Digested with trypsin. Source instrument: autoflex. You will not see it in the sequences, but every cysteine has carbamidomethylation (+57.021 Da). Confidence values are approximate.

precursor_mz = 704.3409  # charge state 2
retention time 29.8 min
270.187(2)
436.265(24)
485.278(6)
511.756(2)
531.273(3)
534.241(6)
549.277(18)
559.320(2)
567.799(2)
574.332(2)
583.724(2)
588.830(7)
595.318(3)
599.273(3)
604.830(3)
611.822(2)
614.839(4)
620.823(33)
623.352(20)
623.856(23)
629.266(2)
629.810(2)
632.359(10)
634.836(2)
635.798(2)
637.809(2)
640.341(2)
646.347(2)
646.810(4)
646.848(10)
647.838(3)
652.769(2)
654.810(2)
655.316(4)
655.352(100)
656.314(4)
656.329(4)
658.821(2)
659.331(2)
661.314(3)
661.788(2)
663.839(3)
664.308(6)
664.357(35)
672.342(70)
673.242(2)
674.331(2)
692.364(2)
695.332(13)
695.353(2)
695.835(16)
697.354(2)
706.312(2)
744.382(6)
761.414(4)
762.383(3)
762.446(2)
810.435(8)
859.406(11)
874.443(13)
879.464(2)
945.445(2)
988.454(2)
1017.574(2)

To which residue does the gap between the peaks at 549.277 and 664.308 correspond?
The residue mass of aspartate (D) is 115.027, which matches the gap of 115.031.

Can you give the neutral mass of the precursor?
1406.667 Da, from (m/z − 1.00728) × 2.

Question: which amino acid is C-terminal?
R (arginine).

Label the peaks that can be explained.
- 549.28: y4
- 664.31: y5
- 874.44: y7
- 599.27: y9++
- 534.24: b4
- 744.38: b6
- 859.41: b7
- 531.27: y4-H2O
- 646.81: y10-H2O++
- 436.27: b4-H3PO4
- 511.76: b9-H3PO4++
- 655.35: precursor-H3PO4++
- 672.34: precursor-CH4SO++
- 695.33: precursor-H2O++
- 695.84: precursor-NH3++

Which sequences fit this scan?
PLRS(ph)PLDNM(ox)IR
Assignment confidence: firm

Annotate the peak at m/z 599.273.
m/z 599.273 = y9++; the last 9 residues (RSPLDNMIR), charge 2+.

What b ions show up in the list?
b4, b6 and b7.